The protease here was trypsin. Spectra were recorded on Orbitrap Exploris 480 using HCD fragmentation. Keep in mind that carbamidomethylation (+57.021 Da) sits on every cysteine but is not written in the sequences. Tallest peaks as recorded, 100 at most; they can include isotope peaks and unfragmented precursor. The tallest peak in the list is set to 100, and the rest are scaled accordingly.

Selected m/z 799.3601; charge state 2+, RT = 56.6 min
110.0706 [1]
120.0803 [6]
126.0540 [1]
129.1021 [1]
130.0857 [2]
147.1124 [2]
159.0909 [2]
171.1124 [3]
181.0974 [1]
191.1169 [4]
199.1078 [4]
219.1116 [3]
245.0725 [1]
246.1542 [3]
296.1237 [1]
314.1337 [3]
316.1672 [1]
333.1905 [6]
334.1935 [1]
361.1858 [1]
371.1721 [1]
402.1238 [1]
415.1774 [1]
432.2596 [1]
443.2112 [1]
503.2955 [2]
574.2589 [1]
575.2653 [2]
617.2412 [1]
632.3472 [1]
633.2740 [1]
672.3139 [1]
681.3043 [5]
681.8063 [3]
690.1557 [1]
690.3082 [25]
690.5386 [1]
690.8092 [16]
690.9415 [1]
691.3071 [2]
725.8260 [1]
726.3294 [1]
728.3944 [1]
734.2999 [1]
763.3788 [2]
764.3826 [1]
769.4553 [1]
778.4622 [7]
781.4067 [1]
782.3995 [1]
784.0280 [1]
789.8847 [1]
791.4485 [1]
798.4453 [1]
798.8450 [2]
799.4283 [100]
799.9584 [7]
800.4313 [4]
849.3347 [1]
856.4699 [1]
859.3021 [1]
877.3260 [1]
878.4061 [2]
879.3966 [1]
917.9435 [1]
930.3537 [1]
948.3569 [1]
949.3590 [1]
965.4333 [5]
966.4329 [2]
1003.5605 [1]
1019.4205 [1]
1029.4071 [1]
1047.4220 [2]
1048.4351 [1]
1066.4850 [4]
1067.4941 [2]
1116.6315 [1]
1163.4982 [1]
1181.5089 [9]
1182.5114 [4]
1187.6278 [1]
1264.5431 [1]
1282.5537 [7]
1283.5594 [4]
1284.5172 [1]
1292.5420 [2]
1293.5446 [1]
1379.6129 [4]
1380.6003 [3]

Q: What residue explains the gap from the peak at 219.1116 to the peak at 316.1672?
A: The residue matching the gap of 97.0556 is proline (P), residue mass 97.0528.

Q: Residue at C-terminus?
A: It is lysine (K).

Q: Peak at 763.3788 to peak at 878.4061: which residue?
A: The two peaks differ by 115.0273; this matches aspartate (D), residue mass 115.0269.

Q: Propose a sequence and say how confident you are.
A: FAPTDTSDMEAVWK (firm, 99%)

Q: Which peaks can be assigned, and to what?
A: {"120.0803": "immonium F", "129.1021": "y1-H2O", "130.0857": "y1-NH3", "147.1124": "y1", "159.0909": "immonium W", "171.1124": "int. AV", "181.0974": "int. PT-H2O", "191.1169": "a2", "199.1078": "int. PT", "219.1116": "b2", "296.1237": "int. PTD-H2O", "314.1337": "int. PTD", "316.1672": "b3", "333.1905": "y2", "334.1935": "y2 iso1", "415.1774": "int. PTDT", "432.2596": "y3", "503.2955": "y4", "617.2412": "int. PTDTSD", "633.2740": "y11-NH3++", "681.3043": "y12-H2O++", "681.8063": "y12-H2O++ iso1", "690.3082": "y12++", "690.8092": "y12++ iso1", "691.3071": "y12++ iso2", "725.8260": "y13++", "726.3294": "y13++ iso1", "763.3788": "y6", "764.3826": "y6 iso1", "878.4061": "y7", "965.4333": "y8", "966.4329": "y8 iso1", "1066.4850": "y9", "1067.4941": "y9 iso1", "1163.4982": "y10-H2O", "1181.5089": "y10", "1182.5114": "y10 iso1", "1264.5431": "y11-H2O", "1282.5537": "y11", "1283.5594": "y11 iso1", "1379.6129": "y12"}

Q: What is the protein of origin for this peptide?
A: Vesicle-associated membrane protein-associated protein B/C (VAPB, O95292), residues 94 to 107.

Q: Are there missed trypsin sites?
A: None.